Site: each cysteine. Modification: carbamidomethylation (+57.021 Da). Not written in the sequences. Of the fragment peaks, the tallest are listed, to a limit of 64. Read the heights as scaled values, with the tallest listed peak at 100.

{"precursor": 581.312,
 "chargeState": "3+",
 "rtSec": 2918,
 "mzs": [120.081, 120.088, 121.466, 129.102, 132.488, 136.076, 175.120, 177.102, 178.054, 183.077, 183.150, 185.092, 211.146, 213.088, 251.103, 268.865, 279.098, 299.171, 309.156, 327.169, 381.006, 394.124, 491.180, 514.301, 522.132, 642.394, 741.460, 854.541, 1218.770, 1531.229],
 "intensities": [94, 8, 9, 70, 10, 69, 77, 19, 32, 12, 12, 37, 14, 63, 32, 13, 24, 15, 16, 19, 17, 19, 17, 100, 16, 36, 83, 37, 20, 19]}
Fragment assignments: 175.120 -> y1 +R, 514.301 -> y4 +PLE, 642.394 -> y5 +K, 741.460 -> y6 +V, 854.541 -> y7 +L, 213.088 -> b2 +PD, 491.180 -> b4 +YD, 185.092 -> a2, 183.150 -> int. PL-CO, 211.146 -> int. PL, 251.103 -> int. DY-CO, 279.098 -> int. DY, 309.156 -> int. PTQ-H2O, 327.169 -> int. PTQ, 394.124 -> int. DYD, 136.076 -> Y immonium
Likeliest peptide: PDYDAPTQLVKPLER
Confidence: 0.99
Chemical formula: C78H124N20O25
Calculated monoisotopic mass: 1740.9046 Da
Matched intensity: 65%
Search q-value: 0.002
Stretches of unproven order: P1-D2, Y3-D4, A5-Q8, P12-E14

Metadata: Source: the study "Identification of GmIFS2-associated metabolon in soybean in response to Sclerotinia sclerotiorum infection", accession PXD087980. The origin of the sample is Glycine max. Conditions of this sample: strain: Williams 82; material: stem; genotype: GmIFS2-YFP transgenic; treatment: Sclerotinia sclerotiorum infection; extract: anti-GFP co-immunoprecipitation. The sample was digested using trypsin. Measured on Q Exactive.